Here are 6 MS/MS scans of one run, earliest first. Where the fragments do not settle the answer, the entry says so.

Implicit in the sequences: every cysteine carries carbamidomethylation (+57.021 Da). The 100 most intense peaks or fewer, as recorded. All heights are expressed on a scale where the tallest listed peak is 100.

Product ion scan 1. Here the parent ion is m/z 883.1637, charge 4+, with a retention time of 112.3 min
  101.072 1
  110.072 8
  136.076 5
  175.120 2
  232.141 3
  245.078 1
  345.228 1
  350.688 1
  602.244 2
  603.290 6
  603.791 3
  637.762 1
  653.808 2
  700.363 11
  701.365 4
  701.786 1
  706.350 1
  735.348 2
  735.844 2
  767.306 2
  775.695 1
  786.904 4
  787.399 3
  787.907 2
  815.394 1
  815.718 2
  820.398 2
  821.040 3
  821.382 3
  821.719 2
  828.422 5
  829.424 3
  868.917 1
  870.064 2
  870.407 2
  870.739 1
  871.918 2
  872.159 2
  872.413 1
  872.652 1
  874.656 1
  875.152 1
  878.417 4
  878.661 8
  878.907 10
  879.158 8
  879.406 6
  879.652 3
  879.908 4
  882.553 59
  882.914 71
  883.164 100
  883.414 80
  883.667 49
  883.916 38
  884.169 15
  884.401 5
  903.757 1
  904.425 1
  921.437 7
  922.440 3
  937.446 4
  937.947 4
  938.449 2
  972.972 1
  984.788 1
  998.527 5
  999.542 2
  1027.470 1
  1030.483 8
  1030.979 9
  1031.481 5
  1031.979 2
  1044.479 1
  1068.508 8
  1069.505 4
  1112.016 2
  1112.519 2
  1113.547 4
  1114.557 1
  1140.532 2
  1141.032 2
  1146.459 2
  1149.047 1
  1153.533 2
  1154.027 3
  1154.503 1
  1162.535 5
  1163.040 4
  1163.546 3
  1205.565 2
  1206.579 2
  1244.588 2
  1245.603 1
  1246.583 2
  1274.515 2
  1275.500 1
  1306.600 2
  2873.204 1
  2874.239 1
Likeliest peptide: NERPARPPPPIMTDGEDADYTHFTNQQSSTR at M+1 [highly likely, 90%]
Source protein: Coiled-coil domain-containing protein 50 (CCDC50, Q8IVM0) | Order taken from the database: N1-D14, G15-D17, Q26-T30
Assigned peaks: 883.16 (precursor++++ iso1); 883.41 (precursor++++ iso2); 882.91 (precursor++++); 883.67 (precursor++++ iso3); 878.91 (precursor-NH3++++ iso1); 1030.98 (b19++ iso1); 879.16 (precursor-NH3++++ iso2); 110.07 (Imm-H); 1030.48 (b19++); 1068.51 (y9); 878.66 (precursor-NH3++++); 921.44 (y8); 879.41 (precursor-NH3++++ iso3); 603.29 (y10++); 998.53 (b9-NH3); 1162.54 (b21++); 136.08 (Imm-Y); 1031.48 (b19++ iso2); 878.42 (precursor-H2O++++); 937.45 (b17++); 937.95 (b17++ iso1); 786.90 (b14++); 1163.04 (b21++ iso1); 1069.51 (y9 iso1); 1154.03 (b21-NH3++); 1163.55 (b21++ iso2); 821.04 (b22+++); 821.38 (b22+++ iso1); 603.79 (y10++ iso1); 922.44 (y8 iso1); 787.40 (b14++ iso1); 870.06 (b23+++); 1031.98 (b19++ iso3); 653.81 (y11++); 938.45 (b17++ iso2); 820.40 (y7); 735.84 (y12++ iso1); 1205.57 (y10); 1112.52 (b20++ iso1); 1112.02 (b20++); 1206.58 (y10 iso1); 735.35 (y12++); 1306.60 (y11); 821.72 (b22+++ iso2); 175.12 (y1); 787.91 (b14++ iso2); 1153.53 (b21-H2O++); 101.07 (Imm-Q); 904.43 (y8-NH3); 972.97 (b18++); 245.08 (int(ED)); 903.76 (b24+++); 706.35 (y6)

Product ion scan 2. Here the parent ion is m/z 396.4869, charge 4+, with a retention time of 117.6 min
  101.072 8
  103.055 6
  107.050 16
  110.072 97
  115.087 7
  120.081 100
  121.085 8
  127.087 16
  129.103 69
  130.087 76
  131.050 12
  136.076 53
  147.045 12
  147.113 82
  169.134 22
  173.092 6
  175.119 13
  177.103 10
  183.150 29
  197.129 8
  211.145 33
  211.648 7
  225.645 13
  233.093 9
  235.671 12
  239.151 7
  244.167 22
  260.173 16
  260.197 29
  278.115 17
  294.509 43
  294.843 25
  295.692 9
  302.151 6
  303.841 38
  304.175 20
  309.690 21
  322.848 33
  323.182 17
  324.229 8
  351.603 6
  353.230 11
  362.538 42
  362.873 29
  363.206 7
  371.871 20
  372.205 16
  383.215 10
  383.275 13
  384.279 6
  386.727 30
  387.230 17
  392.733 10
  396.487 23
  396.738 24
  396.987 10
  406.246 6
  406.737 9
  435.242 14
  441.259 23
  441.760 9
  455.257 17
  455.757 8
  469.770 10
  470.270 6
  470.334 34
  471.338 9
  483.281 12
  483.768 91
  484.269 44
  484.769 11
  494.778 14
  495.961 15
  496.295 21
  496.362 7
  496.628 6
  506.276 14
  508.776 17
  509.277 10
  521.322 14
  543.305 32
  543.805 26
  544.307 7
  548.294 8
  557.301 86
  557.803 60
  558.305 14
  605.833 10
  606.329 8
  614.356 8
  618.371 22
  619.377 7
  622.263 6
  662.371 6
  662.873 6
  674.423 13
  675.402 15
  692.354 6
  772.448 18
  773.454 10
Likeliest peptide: PVRPPAPGHGFPLIK [almost certain, 99%]
Source protein: MICAL-like protein 1 (MICALL1, Q8N3F8) | Order taken from the database: P5-A6, P7-G8
Assigned peaks: 120.08 (Imm-F); 110.07 (Imm-H); 483.77 (b10++); 557.30 (b11++); 147.11 (y1); 130.09 (y1-NH3); 129.10 (y1-H2O); 557.80 (b11++ iso1); 484.27 (b10++ iso1); 303.84 (b9+++); 470.33 (y4); 211.15 (int(PL)); 322.85 (b10+++); 386.73 (b8++); 260.20 (y2); 183.15 (int(PL-CO)); 396.74 (precursor++++ iso1); 396.49 (precursor++++); 618.37 (b6); 169.13 (a2); 496.30 (y14+++ iso1); 309.69 (b6++); 304.18 (b9+++ iso1); 371.87 (b11+++); 772.45 (b8); 387.23 (b8++ iso1); 455.26 (b9++); 323.18 (b10+++ iso1); 372.21 (b11+++ iso1); 495.96 (y14+++); 558.31 (b11++ iso2); 674.42 (y6); 225.65 (b4++); 483.28 (y9++); 235.67 (y4++); 353.23 (b3); 484.77 (b10++ iso2); 605.83 (b12++); 396.99 (precursor++++ iso2); 773.45 (b8 iso1); 471.34 (y4 iso1); 197.13 (b2); 324.23 (int(PLI)); 121.09 (Imm-F iso1); 455.76 (b9++ iso1); 548.29 (b11-H2O++); 619.38 (b6 iso1); 363.21 (int(PPAP)); 662.87 (b13++ iso1); 406.25 (y7++); 496.63 (y14+++ iso2); 662.37 (b13++); 302.15 (int(GFP))

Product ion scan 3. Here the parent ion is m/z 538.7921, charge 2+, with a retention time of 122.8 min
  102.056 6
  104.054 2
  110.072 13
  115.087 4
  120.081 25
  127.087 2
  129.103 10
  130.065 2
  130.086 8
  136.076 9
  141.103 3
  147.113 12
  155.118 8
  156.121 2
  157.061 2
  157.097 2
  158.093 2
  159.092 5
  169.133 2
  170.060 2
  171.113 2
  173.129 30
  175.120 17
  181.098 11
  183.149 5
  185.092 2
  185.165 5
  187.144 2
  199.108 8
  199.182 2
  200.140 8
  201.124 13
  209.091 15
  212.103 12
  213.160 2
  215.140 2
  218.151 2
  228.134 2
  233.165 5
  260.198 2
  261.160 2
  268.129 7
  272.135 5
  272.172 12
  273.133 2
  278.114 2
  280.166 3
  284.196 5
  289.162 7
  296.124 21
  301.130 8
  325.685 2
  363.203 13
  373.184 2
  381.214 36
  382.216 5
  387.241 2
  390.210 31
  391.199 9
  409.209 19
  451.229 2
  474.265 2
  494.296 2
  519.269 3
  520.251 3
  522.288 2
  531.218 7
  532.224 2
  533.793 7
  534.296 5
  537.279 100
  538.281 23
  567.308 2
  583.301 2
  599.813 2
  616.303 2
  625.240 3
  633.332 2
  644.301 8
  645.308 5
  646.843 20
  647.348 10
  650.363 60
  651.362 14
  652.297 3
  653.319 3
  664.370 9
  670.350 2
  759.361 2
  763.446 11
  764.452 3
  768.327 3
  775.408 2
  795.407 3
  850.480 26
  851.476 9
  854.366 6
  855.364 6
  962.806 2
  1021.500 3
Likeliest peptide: EPSLIFTNR [highly likely, 90%]
Order taken from the database: I5-F6
Assigned peaks: 650.36 (y5); 390.21 (y3); 173.13 (int(SL-CO)); 850.48 (y7); 120.08 (Imm-F); 296.12 (b3-H2O); 409.21 (b4-H2O); 175.12 (y1); 209.09 (b2-H2O); 651.36 (y5 iso1); 201.12 (int(SL)); 763.45 (y6); 851.48 (y7 iso1); 199.11 (a2); 289.16 (y2); 102.06 (a1); 233.17 (int(IF-CO)); 272.14 (y2-NH3); 520.25 (y4-NH3); 519.27 (y4-H2O); 764.45 (y6 iso1); 373.18 (y3-NH3); 158.09 (y1-NH3); 185.09 (int(PS)); 157.10 (int(PS-CO)); 474.27 (y8++); 522.29 (b5-H2O); 261.16 (int(IF)); 633.33 (y5-NH3); 325.69 (y5++)

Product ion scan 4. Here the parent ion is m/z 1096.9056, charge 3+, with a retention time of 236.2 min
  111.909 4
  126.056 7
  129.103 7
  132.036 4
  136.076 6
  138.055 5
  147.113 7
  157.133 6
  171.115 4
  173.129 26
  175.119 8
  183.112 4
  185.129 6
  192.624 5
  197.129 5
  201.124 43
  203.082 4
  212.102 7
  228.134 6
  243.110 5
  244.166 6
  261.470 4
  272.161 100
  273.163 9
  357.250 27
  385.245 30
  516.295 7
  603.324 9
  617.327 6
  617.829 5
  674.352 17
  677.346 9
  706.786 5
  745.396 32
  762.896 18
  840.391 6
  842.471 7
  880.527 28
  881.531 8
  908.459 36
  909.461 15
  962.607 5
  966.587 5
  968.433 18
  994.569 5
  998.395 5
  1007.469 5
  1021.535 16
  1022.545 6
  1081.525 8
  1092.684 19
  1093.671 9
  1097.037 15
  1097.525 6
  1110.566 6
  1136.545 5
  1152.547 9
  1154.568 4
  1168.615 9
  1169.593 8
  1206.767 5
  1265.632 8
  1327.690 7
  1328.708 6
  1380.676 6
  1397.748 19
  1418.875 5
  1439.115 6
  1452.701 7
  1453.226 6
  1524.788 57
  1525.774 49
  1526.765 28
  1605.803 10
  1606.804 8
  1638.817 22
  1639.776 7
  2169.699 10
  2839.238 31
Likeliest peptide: TVAIPSGENQIN(deam)QIALNPTGTFLYAASGNAVR [less likely, 35%] / TVAIPSGENQINQ(deam)IALNPTGTFLYAASGNAVR [less likely, 20%] / TVAIPSGEN(deam)QINQIALNPTGTFLYAASGNAVR [less likely, 15%] / TVAIPSGENQINQIALNPTGTFLYAASGNAVR at M+1 [less likely, 10%]
Assigned peaks, assuming the first: 272.16 (b3); 1524.79 (y15); 201.12 (b2); 908.46 (y9); 745.40 (y8); 385.25 (b4); 357.25 (a4); 173.13 (a2); 1638.82 (y16); 762.90 (y15++); 674.35 (y7); 1021.54 (y10); 909.46 (y9 iso1); 603.32 (y6); 273.16 (b3 iso1); 1168.62 (y11); 175.12 (y1); 516.30 (y5); 212.10 (int(NP)); 1022.55 (y10 iso1); 136.08 (Imm-Y); 617.33 (int(PTGTFL)); 244.17 (a3); 1110.57 (b11); 228.13 (int(LN)); 157.13 (int(AI-CO)); 185.13 (int(AI)); 243.11 (int(NQ)); 171.12 (int(VA)); 183.11 (b2-H2O)

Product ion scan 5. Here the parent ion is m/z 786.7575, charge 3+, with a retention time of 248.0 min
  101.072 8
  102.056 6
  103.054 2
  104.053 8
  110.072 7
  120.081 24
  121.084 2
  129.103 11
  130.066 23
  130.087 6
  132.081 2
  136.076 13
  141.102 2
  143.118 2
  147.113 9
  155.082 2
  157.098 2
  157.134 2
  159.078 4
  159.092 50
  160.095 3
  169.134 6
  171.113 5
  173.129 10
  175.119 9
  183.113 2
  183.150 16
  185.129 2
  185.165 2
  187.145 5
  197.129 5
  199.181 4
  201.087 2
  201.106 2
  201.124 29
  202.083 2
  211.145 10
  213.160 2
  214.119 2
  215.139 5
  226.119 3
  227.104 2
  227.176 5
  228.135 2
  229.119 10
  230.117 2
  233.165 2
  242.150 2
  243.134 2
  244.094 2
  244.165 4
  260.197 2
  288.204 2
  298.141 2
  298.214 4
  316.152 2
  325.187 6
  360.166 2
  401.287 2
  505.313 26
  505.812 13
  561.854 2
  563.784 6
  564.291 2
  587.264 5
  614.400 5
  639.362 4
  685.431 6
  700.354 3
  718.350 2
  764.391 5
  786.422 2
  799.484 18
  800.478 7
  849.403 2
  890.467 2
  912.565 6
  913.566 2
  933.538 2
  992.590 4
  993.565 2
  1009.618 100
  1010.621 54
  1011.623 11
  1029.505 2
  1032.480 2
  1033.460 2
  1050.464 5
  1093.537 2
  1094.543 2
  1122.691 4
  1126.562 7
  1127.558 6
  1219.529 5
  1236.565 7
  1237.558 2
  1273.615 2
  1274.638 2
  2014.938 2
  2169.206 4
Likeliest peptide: LSSDTTLMSNWLPLNANVLLR [almost certain, 98%]
Source protein: Antigen peptide transporter 2 (TAP2, Q03519) | Order taken from the database: L1-S2, S3-M8, S9-W11, N17-V18
Assigned peaks: 1009.62 (y9); 1010.62 (y9 iso1); 159.09 (Imm-W); 201.12 (b2); 505.31 (y9++); 799.48 (y7); 183.15 (int(LP-CO)); 505.81 (y9++ iso1); 1011.62 (y9 iso2); 211.15 (int(LP)); 173.13 (a2); 175.12 (y1); 104.05 (Imm-M); 1236.57 (b11); 685.43 (y6); 912.57 (y8); 325.19 (int(PLN)); 587.26 (b6-H2O); 1219.53 (b11-NH3); 215.14 (int(TL)); 227.18 (int(LL)); 614.40 (y5); 197.13 (int(TL-H2O)); 187.15 (int(TL-CO)); 199.18 (int(LL-CO)); 992.59 (y9-NH3); 1122.69 (y10); 160.10 (Imm-W iso1); 700.35 (b7-H2O); 401.29 (y3); 288.20 (y2); 185.17 (int(VL-CO)); 913.57 (y8 iso1); 183.11 (b2-H2O); 228.14 (int(LN)); 1032.48 (b10-H2O); 1033.46 (b10-NH3); 214.12 (int(NV)); 202.08 (int(SN)); 849.40 (b8); 561.85 (y10++); 213.16 (int(VL))

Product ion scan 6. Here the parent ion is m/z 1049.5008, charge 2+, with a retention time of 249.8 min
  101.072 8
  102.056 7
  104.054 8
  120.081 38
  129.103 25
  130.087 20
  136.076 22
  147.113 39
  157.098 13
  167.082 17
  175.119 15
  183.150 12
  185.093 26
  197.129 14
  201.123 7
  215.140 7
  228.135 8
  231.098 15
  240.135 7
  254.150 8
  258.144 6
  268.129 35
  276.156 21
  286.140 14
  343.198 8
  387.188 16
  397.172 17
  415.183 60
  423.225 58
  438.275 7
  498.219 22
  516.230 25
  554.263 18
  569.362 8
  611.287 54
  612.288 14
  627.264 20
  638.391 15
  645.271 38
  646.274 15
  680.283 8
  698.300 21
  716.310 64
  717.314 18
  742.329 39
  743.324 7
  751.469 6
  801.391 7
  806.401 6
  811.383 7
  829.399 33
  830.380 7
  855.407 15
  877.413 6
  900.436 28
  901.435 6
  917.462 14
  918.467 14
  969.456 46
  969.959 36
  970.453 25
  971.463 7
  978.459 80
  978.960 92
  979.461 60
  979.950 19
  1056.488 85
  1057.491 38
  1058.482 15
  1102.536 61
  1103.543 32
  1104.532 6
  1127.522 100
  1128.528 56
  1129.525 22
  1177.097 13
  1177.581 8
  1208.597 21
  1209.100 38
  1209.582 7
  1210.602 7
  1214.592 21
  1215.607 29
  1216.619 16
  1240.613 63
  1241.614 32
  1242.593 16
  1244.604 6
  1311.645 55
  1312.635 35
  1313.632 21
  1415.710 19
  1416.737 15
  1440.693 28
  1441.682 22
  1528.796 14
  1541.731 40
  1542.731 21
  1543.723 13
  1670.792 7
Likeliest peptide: (carb)-VPSTETEALASNLMGMFEK [almost certain, 99%]
Source protein: Rab GDP dissociation inhibitor alpha (GDI1, P31150) | Order taken from the database: S3-T4
Assigned peaks: 1127.52 (y10); 978.96 (y18++ iso1); 1056.49 (y9); 978.46 (y18++); 1240.61 (y11); 979.46 (y18++ iso2); 415.18 (int(PSTE)); 423.23 (y3); 1128.53 (y10 iso1); 1311.65 (y12); 611.29 (y5); 969.46 (y8); 1541.73 (y14); 147.11 (y1); 742.33 (y6); 1057.49 (y9 iso1); 120.08 (Imm-F); 645.27 (int(PSTETE)); 268.13 (int(PST-H2O)); 1241.61 (y11 iso1); 1440.69 (y13); 185.09 (int(PS)); 516.23 (int(PSTET)); 970.45 (y8 iso1); 129.10 (y1-H2O); 1129.53 (y10 iso2); 276.16 (y2); 1542.73 (y14 iso1); 130.09 (y1-NH3); 554.26 (y4); 167.08 (int(PS-H2O)); 231.10 (int(TE)); 855.41 (y7); 646.27 (int(PSTETE) iso1); 286.14 (int(PST)); 612.29 (y5 iso1); 157.10 (int(PS-CO)); 1543.72 (y14 iso2); 104.05 (Imm-M); 343.20 (int(ALAS)); 228.14 (int(NL)); 240.14 (b2); 971.46 (y8 iso2); 1670.79 (y15); 102.06 (Imm-E); 877.41 (y16-H2O++); 258.14 (y2-H2O)

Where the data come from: The sample was prepared from Homo sapiens. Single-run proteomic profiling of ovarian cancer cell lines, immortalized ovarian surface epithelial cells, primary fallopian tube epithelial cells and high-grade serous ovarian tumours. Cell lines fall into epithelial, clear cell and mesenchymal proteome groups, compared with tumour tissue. The proteins underwent trypsin digestion. Fragmentation method: HCD.